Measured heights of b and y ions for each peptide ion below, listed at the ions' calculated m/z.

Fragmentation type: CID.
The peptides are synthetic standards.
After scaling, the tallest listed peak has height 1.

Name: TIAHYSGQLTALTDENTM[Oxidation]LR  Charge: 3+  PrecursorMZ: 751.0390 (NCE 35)
215.139; 0.01 (b2+)
286.176; 0.03 (b3+)
288.203; 0.23 (y2+)
293.653; 0.01 (b5++)
325.668; 0.02 (y5++)
390.189; 0.02 (y6++)
423.235; 0.06 (b4+)
429.709; 0.05 (b8++)
435.238; 0.22 (y3+)
486.251; 0.07 (b9++)
498.227; 0.08 (y8++)
536.775; 0.45 (b10++)
554.769; 0.20 (y9++)
572.293; 0.43 (b11++)
586.298; 0.11 (b5+)
590.287; 0.13 (y10++)
628.835; 0.93 (b12++)
640.811; 0.14 (y11++)
650.329; 0.46 (y5+)
679.359; 1.00 (b13++)
730.352; 0.34 (b7+)
736.873; 0.62 (b14++)
761.383; 0.10 (y13++)
779.372; 0.34 (y6+)
789.893; 0.03 (y14++)
801.394; 0.56 (b15++)
858.410; 0.42 (b8+)
858.415; 0.42 (b16++)
894.399; 0.75 (y7+)
908.939; 0.37 (b17++)
914.941; 0.04 (y16++)
971.495; 0.21 (b9+)
982.457; 0.55 (b18++)
983.470; 0.13 (y17++)
995.446; 0.99 (y8+)
1018.989; 0.04 (y18++)
1038.999; 0.56 (b19++)
1072.542; 0.12 (b10+)
1075.531; 0.01 (y19++)
1108.530; 0.32 (y9+)
1143.579; 0.22 (b11+)
1179.567; 0.09 (y10+)
1256.663; 0.12 (b12+)
1280.615; 0.02 (y11+)
1357.711; 0.03 (b13+)
1472.738; 0.02 (b14+)

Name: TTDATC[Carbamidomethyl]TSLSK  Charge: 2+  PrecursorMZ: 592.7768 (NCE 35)
203.103; 0.17 (b2+)
234.145; 0.08 (y2+)
268.158; 0.01 (y5++)
318.130; 0.08 (b3+)
347.229; 0.07 (y3+)
348.173; 0.01 (y6++)
389.167; 0.11 (b4+)
398.697; 0.01 (y7++)
434.216; 0.29 (y8++)
434.261; 0.29 (y4+)
490.214; 0.13 (b5+)
491.729; 0.09 (y9++)
535.309; 0.33 (y5+)
542.253; 0.13 (y10++)
650.245; 0.06 (b6+)
695.339; 0.40 (y6+)
751.293; 0.08 (b7+)
796.387; 0.42 (y7+)
838.325; 0.03 (b8+)
867.424; 0.24 (y8+)
951.409; 0.08 (b9+)
982.451; 1.00 (y9+)
1038.441; 0.07 (b10+)
1083.499; 0.02 (y10+)

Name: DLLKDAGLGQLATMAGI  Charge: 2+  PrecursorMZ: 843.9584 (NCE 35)
260.160; 0.03 (y3+)
342.202; 0.04 (b3+)
391.201; 0.06 (y4+)
442.248; 0.01 (b9++)
470.297; 0.06 (b4+)
492.249; 0.07 (y5+)
506.277; 0.02 (b10++)
563.286; 0.10 (y6+)
585.324; 0.09 (b5+)
598.338; 0.07 (b12++)
648.862; 0.07 (b13++)
656.361; 0.19 (b6+)
673.361; 0.08 (y14++)
676.370; 0.13 (y7+)
713.383; 0.34 (b7+)
714.382; 0.23 (b14++)
729.903; 0.24 (y15++)
749.900; 0.21 (b15++)
778.411; 0.92 (b16++)
786.445; 0.37 (y16++)
804.428; 0.22 (y8+)
826.467; 1.00 (b8+)
861.450; 0.18 (y9+)
883.488; 0.07 (b9+)
974.534; 0.07 (y10+)
1011.547; 0.13 (b10+)
1031.555; 0.17 (y11+)
1102.593; 0.09 (y12+)
1124.631; 0.15 (b11+)
1195.668; 0.15 (b12+)
1217.620; 0.06 (y13+)
1296.716; 0.12 (b13+)
1345.714; 0.03 (y14+)
1427.756; 0.08 (b14+)
1458.798; 0.03 (y15+)
1555.815; 0.01 (b16+)

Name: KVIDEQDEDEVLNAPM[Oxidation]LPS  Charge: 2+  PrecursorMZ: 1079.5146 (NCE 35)
316.187; 0.02 (y3+)
341.255; 0.01 (b3+)
456.282; 0.02 (b4+)
463.222; 0.01 (y4+)
560.275; 0.80 (y5+)
585.324; 0.03 (b5+)
601.265; 0.01 (b10++)
631.312; 0.25 (y6+)
650.799; 0.01 (b11++)
707.341; 0.01 (b12++)
713.383; 0.05 (b6+)
745.355; 0.15 (y7+)
764.362; 0.01 (b13++)
799.881; 0.05 (b14++)
828.410; 0.09 (b7+)
848.407; 0.02 (b15++)
858.439; 0.31 (y8+)
921.925; 0.22 (b16++)
957.452; 0.20 (b8+)
957.507; 0.20 (y9+)
978.467; 0.72 (b17++)
1026.993; 0.05 (b18++)
1072.479; 0.01 (b9+)
1086.550; 0.01 (y10+)
1201.522; 0.21 (b10+)
1201.577; 0.21 (y11+)
1300.590; 0.53 (b11+)
1330.620; 0.03 (y12+)
1413.674; 0.49 (b12+)
1445.646; 0.03 (y13+)
1527.717; 0.37 (b13+)
1573.705; 0.02 (y14+)
1598.754; 1.00 (b14+)
1695.807; 0.01 (b15+)
1702.748; 0.01 (y15+)
1817.775; 0.02 (y16+)
1842.843; 0.04 (b16+)
1930.859; 0.01 (y17+)
1955.927; 0.08 (b17+)

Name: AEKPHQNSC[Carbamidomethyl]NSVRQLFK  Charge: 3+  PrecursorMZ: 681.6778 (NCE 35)
201.087; 0.01 (b2+)
204.136; 0.01 (y3++)
268.166; 0.01 (y4++)
282.150; 0.01 (b5++)
294.181; 0.01 (y2+)
329.182; 0.01 (b3+)
346.180; 0.01 (b6++)
346.216; 0.01 (y5++)
403.201; 0.01 (b7++)
407.265; 0.01 (y3+)
426.235; 0.01 (b4+)
439.266; 0.01 (y7++)
496.288; 0.01 (y8++)
526.733; 0.01 (b9++)
535.324; 0.01 (y4+)
563.294; 0.02 (b5+)
576.303; 0.01 (y9++)
583.754; 0.01 (b10++)
627.270; 0.01 (b11++)
691.352; 0.02 (b6+)
691.425; 0.02 (y5+)
740.870; 0.06 (y12++)
790.493; 0.01 (y6+)
805.395; 0.01 (b7+)
809.399; 0.09 (y13++)
818.884; 0.02 (b14++)
857.926; 1.00 (y14++)
875.426; 0.08 (b15++)
877.525; 0.01 (y7+)
892.427; 0.03 (b8+)
921.973; 0.05 (y15++)
948.960; 0.16 (b16++)
986.495; 0.01 (y16++)
991.568; 0.01 (y8+)
1052.458; 0.01 (b9+)
1151.599; 0.01 (y9+)
1166.501; 0.01 (b10+)
1238.631; 0.01 (y10+)
1352.601; 0.01 (b12+)
1352.674; 0.01 (y11+)
1480.733; 0.01 (y12+)

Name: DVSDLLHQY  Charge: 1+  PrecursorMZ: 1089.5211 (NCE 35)
302.135; 0.01 (b3+)
310.140; 0.01 (y2+)
417.162; 0.01 (b4+)
447.199; 0.29 (y3+)
530.246; 0.07 (b5+)
560.283; 0.07 (y4+)
643.330; 0.13 (b6+)
673.367; 0.10 (y5+)
780.389; 0.59 (b7+)
788.394; 0.04 (y6+)
875.426; 0.10 (y7+)
908.447; 1.00 (b8+)
974.494; 0.13 (y8+)

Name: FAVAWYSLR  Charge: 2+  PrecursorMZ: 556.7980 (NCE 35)
175.119; 0.03 (y1+)
219.113; 0.39 (b2+)
269.653; 0.01 (y4++)
288.203; 0.08 (y2+)
318.181; 0.38 (b3+)
362.692; 0.06 (y5++)
375.235; 0.22 (y3+)
389.218; 0.28 (b4+)
398.211; 0.01 (y6++)
447.745; 0.19 (y7++)
483.264; 0.01 (y8++)
538.298; 0.81 (y4+)
575.298; 0.27 (b5+)
724.378; 1.00 (y5+)
738.361; 0.15 (b6+)
795.415; 0.90 (y6+)
825.393; 0.05 (b7+)
894.483; 0.52 (y7+)
938.477; 0.05 (b8+)
965.520; 0.04 (y8+)

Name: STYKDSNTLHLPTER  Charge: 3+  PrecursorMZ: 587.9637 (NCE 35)
175.119; 0.02 (y1+)
189.087; 0.02 (b2+)
203.108; 0.01 (y3++)
298.140; 0.01 (b5++)
304.162; 0.01 (y2+)
308.177; 0.01 (y5++)
352.150; 0.01 (b3+)
376.706; 0.21 (y6++)
405.209; 0.02 (y3+)
433.248; 0.03 (y7++)
449.201; 0.04 (b8++)
480.245; 0.04 (b4+)
502.262; 1.00 (y4+)
505.743; 0.02 (b9++)
540.793; 0.03 (y9++)
574.273; 0.66 (b10++)
584.309; 0.01 (y10++)
595.272; 0.04 (b5+)
615.346; 0.39 (y5+)
630.815; 0.35 (b11++)
641.823; 0.37 (y11++)
682.304; 0.01 (b6+)
705.870; 0.20 (y12++)
729.865; 0.01 (b13++)
752.405; 0.46 (y6+)
787.402; 0.27 (y13++)
794.386; 0.10 (b14++)
796.347; 0.05 (b7+)
837.926; 0.01 (y14++)
865.489; 0.02 (y7+)
897.395; 0.10 (b8+)
966.537; 0.01 (y8+)
1010.479; 0.15 (b9+)
1080.580; 0.01 (y9+)
1147.538; 0.01 (b10+)
1167.612; 0.01 (y10+)
1260.622; 0.01 (b11+)
1282.639; 0.01 (y11+)

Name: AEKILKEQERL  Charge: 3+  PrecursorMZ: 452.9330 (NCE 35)
132.102; 0.01 (y1+)
165.095; 0.01 (b3++)
201.087; 0.06 (b2+)
209.126; 0.01 (y3++)
273.156; 0.01 (y4++)
278.179; 0.01 (b5++)
288.203; 0.04 (y2+)
329.182; 0.03 (b3+)
337.677; 0.01 (y5++)
342.226; 0.01 (b6++)
401.725; 0.12 (y6++)
406.747; 0.03 (b7++)
417.246; 0.05 (y3+)
442.266; 0.07 (b4+)
458.267; 0.09 (y7++)
470.777; 0.01 (b8++)
514.809; 0.59 (y8++)
535.298; 0.01 (b9++)
545.304; 0.09 (y4+)
555.350; 0.04 (b5+)
578.856; 1.00 (y9++)
613.349; 0.01 (b10++)
643.377; 0.07 (y10++)
674.347; 0.13 (y5+)
683.445; 0.02 (b6+)
802.442; 0.03 (y6+)
812.488; 0.01 (b7+)
915.526; 0.02 (y7+)
940.546; 0.01 (b8+)
1028.610; 0.01 (y8+)
1069.589; 0.01 (b9+)

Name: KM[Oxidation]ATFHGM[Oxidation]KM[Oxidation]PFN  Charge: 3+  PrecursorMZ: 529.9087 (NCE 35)
174.091; 0.01 (b3++)
276.138; 0.02 (b2+)
280.129; 0.02 (y2+)
298.149; 0.01 (b5++)
326.660; 0.02 (y5++)
347.175; 0.01 (b3+)
366.679; 0.20 (b6++)
377.182; 0.11 (y3+)
395.189; 0.08 (b7++)
400.177; 0.02 (y6++)
428.688; 0.06 (y7++)
448.222; 0.07 (b4+)
468.707; 0.06 (b8++)
497.218; 0.62 (y8++)
524.217; 0.01 (y4+)
532.754; 0.01 (b9++)
570.752; 0.04 (y9++)
595.291; 0.16 (b5+)
606.272; 0.14 (b10++)
621.276; 0.03 (y10++)
652.312; 0.09 (y5+)
654.799; 0.07 (b11++)
656.794; 0.15 (y11++)
728.333; 0.74 (b12++)
730.312; 1.00 (y12++)
732.350; 0.09 (b6+)
789.371; 0.04 (b7+)
799.348; 0.04 (y6+)
856.369; 0.12 (y7+)
936.407; 0.02 (b8+)
993.428; 0.01 (y8+)
1064.502; 0.01 (b9+)
1140.496; 0.01 (y9+)
1211.537; 0.01 (b10+)
1312.581; 0.01 (y11+)

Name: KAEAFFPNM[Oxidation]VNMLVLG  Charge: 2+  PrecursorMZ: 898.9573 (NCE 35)
288.192; 0.01 (y3+)
329.182; 0.01 (b3+)
400.219; 0.04 (b4+)
401.276; 0.01 (y4+)
453.229; 0.01 (b8++)
526.747; 0.01 (b9++)
532.316; 0.01 (y5+)
547.287; 0.54 (b5+)
576.281; 0.01 (b10++)
633.303; 0.01 (b11++)
646.359; 0.06 (y6+)
694.356; 0.63 (b6+)
698.823; 0.05 (b12++)
745.428; 0.01 (y7+)
755.365; 0.26 (b13++)
791.409; 0.18 (b7+)
804.899; 1.00 (b14++)
892.463; 0.01 (y8+)
905.452; 0.01 (b8+)
1006.506; 0.01 (y9+)
1052.487; 0.02 (b9+)
1103.559; 0.24 (y10+)
1151.555; 0.08 (b10+)
1250.627; 0.10 (y11+)
1265.598; 0.03 (b11+)
1396.639; 0.03 (b12+)
1397.696; 0.04 (y12+)
1468.733; 0.01 (y13+)
1509.723; 0.05 (b13+)
1597.775; 0.01 (y14+)
1608.791; 0.01 (b14+)
1668.812; 0.01 (y15+)

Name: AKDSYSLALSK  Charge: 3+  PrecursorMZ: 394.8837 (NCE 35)
147.113; 0.06 (y1+)
158.087; 0.01 (b3++)
174.118; 0.02 (y3++)
200.139; 0.04 (b2+)
209.637; 0.08 (y4++)
234.145; 0.11 (y2+)
266.179; 0.22 (y5++)
283.134; 0.15 (b5++)
309.695; 0.20 (y6++)
315.166; 0.01 (b3+)
326.650; 0.17 (b6++)
347.229; 0.49 (y3+)
383.193; 0.50 (b7++)
402.198; 0.02 (b4+)
418.266; 1.00 (y4+)
418.711; 1.00 (b8++)
434.742; 0.01 (y8++)
475.253; 0.07 (b9++)
492.256; 0.03 (y9++)
518.769; 0.06 (b10++)
531.350; 0.27 (y5+)
556.303; 0.03 (y10++)
565.262; 0.15 (b5+)
618.382; 0.24 (y6+)
652.294; 0.14 (b6+)
765.378; 0.06 (b7+)
781.445; 0.01 (y7+)
836.415; 0.01 (b8+)
949.499; 0.01 (b9+)

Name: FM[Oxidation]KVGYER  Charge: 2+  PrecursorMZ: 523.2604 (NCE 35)
175.119; 0.11 (y1+)
295.111; 0.25 (b2+)
304.162; 0.05 (y2+)
312.161; 0.02 (y5++)
376.208; 0.26 (y6++)
423.206; 0.19 (b3+)
449.726; 0.26 (y7++)
467.225; 0.05 (y3+)
579.296; 0.01 (b5+)
623.315; 0.76 (y5+)
742.359; 0.03 (b6+)
751.410; 1.00 (y6+)
871.402; 0.15 (b7+)
898.445; 0.01 (y7+)